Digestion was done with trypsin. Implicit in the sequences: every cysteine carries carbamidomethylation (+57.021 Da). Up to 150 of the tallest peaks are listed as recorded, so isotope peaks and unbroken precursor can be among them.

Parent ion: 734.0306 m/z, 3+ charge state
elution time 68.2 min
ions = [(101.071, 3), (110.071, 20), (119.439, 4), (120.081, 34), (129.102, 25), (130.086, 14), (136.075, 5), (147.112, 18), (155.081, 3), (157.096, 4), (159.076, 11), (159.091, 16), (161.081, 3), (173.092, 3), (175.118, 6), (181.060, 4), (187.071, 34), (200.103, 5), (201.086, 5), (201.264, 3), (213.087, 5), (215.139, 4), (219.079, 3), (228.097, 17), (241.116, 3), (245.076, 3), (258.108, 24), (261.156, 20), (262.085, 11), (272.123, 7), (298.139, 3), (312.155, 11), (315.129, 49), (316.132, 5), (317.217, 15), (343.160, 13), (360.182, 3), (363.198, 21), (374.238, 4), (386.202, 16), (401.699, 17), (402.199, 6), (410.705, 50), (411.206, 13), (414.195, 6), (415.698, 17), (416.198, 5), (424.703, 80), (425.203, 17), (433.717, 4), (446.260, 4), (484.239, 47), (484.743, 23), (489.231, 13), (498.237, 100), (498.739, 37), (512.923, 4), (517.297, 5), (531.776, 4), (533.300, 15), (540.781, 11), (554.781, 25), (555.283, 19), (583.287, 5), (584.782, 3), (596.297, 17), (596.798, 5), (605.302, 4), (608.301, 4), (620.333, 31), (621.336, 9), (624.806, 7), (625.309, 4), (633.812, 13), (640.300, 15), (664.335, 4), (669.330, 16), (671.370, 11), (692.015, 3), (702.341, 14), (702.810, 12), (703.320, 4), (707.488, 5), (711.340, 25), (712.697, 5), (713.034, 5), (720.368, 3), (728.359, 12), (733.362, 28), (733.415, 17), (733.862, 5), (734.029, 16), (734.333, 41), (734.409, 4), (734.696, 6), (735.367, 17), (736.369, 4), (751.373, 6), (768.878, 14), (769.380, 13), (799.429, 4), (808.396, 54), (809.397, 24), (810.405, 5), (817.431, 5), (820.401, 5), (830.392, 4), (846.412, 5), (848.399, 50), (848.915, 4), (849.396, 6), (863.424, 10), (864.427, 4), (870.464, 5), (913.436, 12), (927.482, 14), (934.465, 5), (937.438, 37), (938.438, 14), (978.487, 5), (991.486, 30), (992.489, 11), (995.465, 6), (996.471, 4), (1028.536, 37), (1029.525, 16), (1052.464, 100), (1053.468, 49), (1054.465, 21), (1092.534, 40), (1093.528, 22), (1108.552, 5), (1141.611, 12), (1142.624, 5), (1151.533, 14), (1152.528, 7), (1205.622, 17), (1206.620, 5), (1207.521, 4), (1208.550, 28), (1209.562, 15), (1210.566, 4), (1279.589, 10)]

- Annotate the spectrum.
  147.112 (y1 +K), 317.217 (y3 +AV), 446.260 (y4 +E), 517.297 (y5 +A), 664.335 (y6 +M[Oxidation]), 863.424 (y8 +QA), 934.465 (y9 +A), 991.486 (y10 +G), 1092.534 (y11 +T), 1205.622 (y12 +I), 201.086 (b2 +EA), 298.139 (b3 +P), 583.287 (b5 +RE), 711.340 (b6 +Q), 848.399 (b7 +H), 424.703 (b7++), 995.465 (b8 +F), 498.237 (b8++), 1108.552 (b9 +I), 554.781 (b9++), 605.302 (b10++ +T), 633.812 (b11++ +G), 669.330 (b12++ +A), 768.878 (b14++ +QA), 129.102 (y1-H2O), 130.086 (y1-NH3), 671.370 (y7-CH4SO), 799.429 (y8-CH4SO), 870.464 (y9-CH4SO), 927.482 (y10-CH4SO), 1028.536 (y11-CH4SO), 1141.611 (y12-CH4SO), 830.392 (b7-H2O), 415.698 (b7-H2O++), 489.231 (b8-H2O++), 596.297 (b10-H2O++), 624.806 (b11-H2O++), 173.092 (a2), 555.283 (a5), 820.401 (a7), 712.697 (precursor-CH4SO+++), 728.359 (precursor-NH3+++), 734.029 (precursor+++), 159.076 (internal TG), 200.103 (internal AQ), 215.139 (internal IT), 219.079 (internal AM[Oxidation]), 258.108 (internal EQ), 272.123 (internal AEA), 101.071 (immonium Q), 110.071 (immonium H), 120.081 (immonium F), 416.198 (b7-H2O++ isotope), 425.203 (b7++ isotope), 498.739 (b8++ isotope), 596.798 (b10-H2O++ isotope), 625.309 (b11-H2O++ isotope), 713.034 (precursor-CH4SO+++ isotope), 769.380 (b14++ isotope), 849.396 (b7 isotope), 864.427 (y8 isotope), 992.489 (y10 isotope), 996.471 (b8 isotope), 1093.528 (y11 isotope), 1142.624 (y12-CH4SO isotope), 1206.620 (y12 isotope)

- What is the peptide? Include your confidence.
  EAPREQHFITGAQAM[Oxidation]AEAVK [0.99]

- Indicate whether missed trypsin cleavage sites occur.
  Uncut after R4; total 1.

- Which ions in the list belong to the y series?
  y1, y3, y4, y5, y6, y8, y9, y10, y11 and y12.

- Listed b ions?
  b2, b3, b5, b6, b7, b8, b9, b10, b11, b12 and b14.